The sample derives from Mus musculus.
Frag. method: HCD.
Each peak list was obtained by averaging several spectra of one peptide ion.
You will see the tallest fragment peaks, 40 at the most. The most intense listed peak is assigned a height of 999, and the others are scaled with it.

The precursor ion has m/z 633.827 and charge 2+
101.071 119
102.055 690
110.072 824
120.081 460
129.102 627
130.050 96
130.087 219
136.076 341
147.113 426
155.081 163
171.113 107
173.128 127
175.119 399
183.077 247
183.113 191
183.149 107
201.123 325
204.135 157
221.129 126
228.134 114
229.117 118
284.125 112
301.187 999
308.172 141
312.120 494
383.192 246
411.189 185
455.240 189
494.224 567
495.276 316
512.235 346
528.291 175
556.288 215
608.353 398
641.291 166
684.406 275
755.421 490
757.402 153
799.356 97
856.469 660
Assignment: Q[-17.0265]AEVTFLGHPGK [0.99]
Modified residues: cyclisation to pyroglutamate on Q1 | Elemental formula: C58H87N15O17 | Calculated mass: 1265.6404 Da | Matched intensity: 79% | Bonds covered: 8 of 11
Annotation:
102.055 E immonium
110.072 H immonium
120.081 F immonium
129.102 y1-H2O
130.087 y1-NH3
147.113 y1
155.081 a2
171.113 int(LG)
173.128 int(VT-CO)
183.077 b2
183.113 int(VT-H2O)
201.123 int(VT)
204.135 y2
229.117 int(EV)
284.125 a3
301.187 y3
308.172 int(LGH)
312.120 b3
383.192 a4
411.189 b4
455.240 int(FLGH)
494.224 b5-H2O
512.235 b5
608.353 y6
641.291 b6-H2O
755.421 y7
856.469 y8